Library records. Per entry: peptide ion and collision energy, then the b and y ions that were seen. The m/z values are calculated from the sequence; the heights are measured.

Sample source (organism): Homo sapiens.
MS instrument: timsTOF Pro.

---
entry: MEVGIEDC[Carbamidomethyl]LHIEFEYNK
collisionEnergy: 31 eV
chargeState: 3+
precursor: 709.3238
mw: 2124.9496
mz: [261.090,261.156,360.159,415.190,417.180,424.219,530.264,540.261,553.262,676.819,700.330,734.332,798.854,829.373,855.396,883.906,933.441,942.457,990.429,997.962,1079.516,1352.630]
abundance: [100,21,88,65,27,10,21,49,10,41,31,32,40,9,71,88,86,50,9,67,22,11]
assignment: ["b2","y2","b3","y6(2+)","b4","y3","b5","y8(2+)","y4","y10(2+)","y5","y11(2+)","y12(2+)","y6","y13(2+)","y14(2+)","y15(2+)","y7","b16(2+)","y16(2+)","y8","y10"]

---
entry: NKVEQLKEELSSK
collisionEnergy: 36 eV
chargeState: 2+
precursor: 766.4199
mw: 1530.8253
mz: [243.145,321.177,342.214,434.261,471.256,563.304,599.315,692.346,712.399,820.441,933.525,969.536,1061.584,1098.579,1190.626,1289.695]
abundance: [100,59,77,25,28,31,12,56,60,54,15,28,27,47,12,51]
assignment: ["b2","y3","b3","y4","b4","y5","b5","y6","b6","y7","y8","b8","y9","b9","y10","y11"]

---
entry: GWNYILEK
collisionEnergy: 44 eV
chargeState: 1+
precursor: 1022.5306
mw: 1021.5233
mz: [358.151,389.239,502.324,521.214,634.298,665.387,747.382,779.430,876.425]
abundance: [100,99,38,65,59,39,70,80,62]
assignment: ["b3","y3","y4","b4","b5","y5","b6","y6","b7"]

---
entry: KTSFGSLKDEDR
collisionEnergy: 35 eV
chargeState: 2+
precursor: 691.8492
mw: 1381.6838
mz: [290.146,317.182,419.188,464.250,521.272,534.215,608.304,662.310,721.388,775.394,849.483,862.427,919.448,964.510,1066.516,1153.548,1208.579,1254.596]
abundance: [29,42,100,22,8,69,38,55,44,45,26,8,18,32,9,8,8,22]
assignment: ["y2","b3","y3","b4","b5","y4","b6","y5","b7","y6","b8","y7","y8","b9","y9","y10","b11","y11"]

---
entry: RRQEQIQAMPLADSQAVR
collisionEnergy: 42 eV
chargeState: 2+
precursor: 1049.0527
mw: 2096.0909
mz: [345.224,441.268,560.315,956.516,1141.589]
abundance: [48,89,100,33,67]
assignment: ["y3","b3","y5","y9","b9"]

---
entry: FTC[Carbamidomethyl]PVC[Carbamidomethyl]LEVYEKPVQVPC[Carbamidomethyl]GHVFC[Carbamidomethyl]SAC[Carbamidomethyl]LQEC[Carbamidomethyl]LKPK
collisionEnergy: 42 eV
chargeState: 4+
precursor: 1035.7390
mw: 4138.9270
mz: [244.166,409.154,506.207,605.275,645.375,774.418,820.883,902.476,975.479,1007.432,1095.999,1106.501,1145.534,1201.061,1246.628,1269.564,1307.624,1333.660,1398.607,1517.724]
abundance: [16,90,49,28,13,25,53,70,68,15,14,27,16,15,38,35,28,85,100,52]
assignment: ["y2","b3","b4","b5","y5","y6","y13(2+)","y7","b16(2+)","b8","y18(2+)","b9","y19(2+)","b20(2+)","y10","b10","y22(2+)","y11","b11","y25(2+)"]